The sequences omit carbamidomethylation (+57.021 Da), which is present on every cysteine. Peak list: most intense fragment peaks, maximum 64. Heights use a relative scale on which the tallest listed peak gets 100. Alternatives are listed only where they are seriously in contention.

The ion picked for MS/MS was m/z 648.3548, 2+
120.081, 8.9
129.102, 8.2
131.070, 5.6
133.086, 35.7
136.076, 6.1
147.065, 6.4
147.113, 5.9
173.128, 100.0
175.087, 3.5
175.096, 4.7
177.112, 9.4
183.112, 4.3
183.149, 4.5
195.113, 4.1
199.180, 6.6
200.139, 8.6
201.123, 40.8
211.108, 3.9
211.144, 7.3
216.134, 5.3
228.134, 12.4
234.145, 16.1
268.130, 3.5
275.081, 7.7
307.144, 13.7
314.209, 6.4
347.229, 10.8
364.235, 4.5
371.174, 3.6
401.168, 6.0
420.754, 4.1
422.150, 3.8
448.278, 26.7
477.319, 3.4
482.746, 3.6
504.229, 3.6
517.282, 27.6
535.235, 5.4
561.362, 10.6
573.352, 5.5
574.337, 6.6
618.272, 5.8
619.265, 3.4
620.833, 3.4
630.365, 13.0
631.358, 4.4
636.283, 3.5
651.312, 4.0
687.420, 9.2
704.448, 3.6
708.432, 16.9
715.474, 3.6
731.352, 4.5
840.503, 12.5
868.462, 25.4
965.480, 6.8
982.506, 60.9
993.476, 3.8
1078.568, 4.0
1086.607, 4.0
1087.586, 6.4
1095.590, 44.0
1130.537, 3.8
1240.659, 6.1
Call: SIINCFITLSK (0.99)
PTMs: only the fixed ones | Precursor error: -0.4 ppm | Bonds covered: 9 of 10 | Residues whose order the peaks leave open: S1-I2
Fragment ions:
m/z 120.081: Imm-F
m/z 129.102: y1-H2O
m/z 147.113: y1
m/z 173.128: a2
m/z 183.112: b2-H2O
m/z 200.139: int. IN-CO
m/z 201.123: b2
m/z 216.134: y2-H2O
m/z 228.134: int. IN
m/z 234.145: y2
m/z 275.081: int. NC
m/z 314.209: b3
m/z 347.229: y3
m/z 422.150: int. NCF
m/z 448.278: y4
m/z 482.746: y8-H2O++
m/z 535.235: int. INCF
m/z 561.362: y5
m/z 708.432: y6
m/z 868.462: y7
m/z 965.480: y8-NH3
m/z 982.506: y8
m/z 1078.568: y9-NH3
m/z 1095.590: y9

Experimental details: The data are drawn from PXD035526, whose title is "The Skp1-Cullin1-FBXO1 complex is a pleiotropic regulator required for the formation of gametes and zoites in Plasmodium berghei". The sample was obtained from Plasmodium berghei anka. The sample: strain: ANKA; extract: anti-HA co-immunoprecipitation.